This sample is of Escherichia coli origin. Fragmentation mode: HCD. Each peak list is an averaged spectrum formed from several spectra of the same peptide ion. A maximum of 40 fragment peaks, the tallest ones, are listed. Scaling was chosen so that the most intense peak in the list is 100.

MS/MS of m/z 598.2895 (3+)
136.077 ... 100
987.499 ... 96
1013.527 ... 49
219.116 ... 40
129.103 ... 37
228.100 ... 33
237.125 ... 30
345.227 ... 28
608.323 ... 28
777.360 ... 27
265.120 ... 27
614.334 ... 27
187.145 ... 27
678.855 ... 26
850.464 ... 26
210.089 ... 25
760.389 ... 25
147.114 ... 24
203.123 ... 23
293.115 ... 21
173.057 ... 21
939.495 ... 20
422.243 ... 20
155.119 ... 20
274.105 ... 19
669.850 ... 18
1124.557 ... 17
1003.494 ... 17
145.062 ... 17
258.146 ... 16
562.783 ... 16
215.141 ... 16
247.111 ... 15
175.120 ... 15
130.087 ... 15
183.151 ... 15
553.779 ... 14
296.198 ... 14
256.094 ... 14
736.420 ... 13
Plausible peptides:
- DGTYETIYNKWFQK	near certain
Formula: C84H117N19O25 | Calculated monoisotopic mass: 1791.8468 Da | Bond coverage: 10 of 13 | Source protein: Putative ABC transporter arginine-binding protein 2 (artI, P30859)
Ion assignments: 147.114 y1, 422.243 y3, 608.323 y4, 736.420 y5, 850.464 y6, 1013.527 y7, 614.334 y9(2+), 678.855 y10(2+), 760.389 y11(2+), 173.057 b2, 274.105 b3, 129.103 y1-H2O, 130.087 y1-NH3, 258.146 y2-NH3, 669.850 y10-H2O(2+), 256.094 b3-H2O, 145.062 a2, 187.145 internal TI-CO, 215.141 internal TI, 237.125 internal TY-CO, 247.111 internal TY-H2O, 265.120 internal TY, 293.115 internal YE, 136.077 imm. Y